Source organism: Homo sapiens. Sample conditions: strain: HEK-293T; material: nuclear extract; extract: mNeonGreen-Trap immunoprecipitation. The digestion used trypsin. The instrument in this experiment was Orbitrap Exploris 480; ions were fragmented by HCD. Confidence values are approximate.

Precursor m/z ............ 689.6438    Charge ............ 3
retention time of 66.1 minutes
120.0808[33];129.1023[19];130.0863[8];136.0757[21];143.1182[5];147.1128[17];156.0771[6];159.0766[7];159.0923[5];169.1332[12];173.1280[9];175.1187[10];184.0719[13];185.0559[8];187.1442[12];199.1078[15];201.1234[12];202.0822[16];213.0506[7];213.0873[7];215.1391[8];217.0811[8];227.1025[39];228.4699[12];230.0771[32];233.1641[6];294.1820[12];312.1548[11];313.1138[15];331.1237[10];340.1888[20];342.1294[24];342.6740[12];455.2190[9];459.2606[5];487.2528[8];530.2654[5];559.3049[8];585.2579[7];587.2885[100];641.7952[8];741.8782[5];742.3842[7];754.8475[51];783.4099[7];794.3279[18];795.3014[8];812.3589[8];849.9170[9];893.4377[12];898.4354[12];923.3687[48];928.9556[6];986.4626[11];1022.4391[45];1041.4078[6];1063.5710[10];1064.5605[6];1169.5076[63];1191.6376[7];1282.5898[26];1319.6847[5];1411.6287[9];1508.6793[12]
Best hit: NDTLDPEPFVDCKECGR[+0.9840]K
ID confidence: 0.30
Observed mass: 2065.910 Da
Matched peaks: y1 (147.1128); y11 (1282.5898); y11 2+ (641.7952); y12 (1411.6287); y13 (1508.6793); y13 2+ (754.8475); y14 2+ (812.3589); b2 (230.0771); b3 (331.1237); y1-H2O (129.1023); y1-NH3 (130.0863); b2-NH3 (213.0506); b3-H2O (313.1138); a2 (202.0822); int(DPE) (342.1294); imm F (120.0808)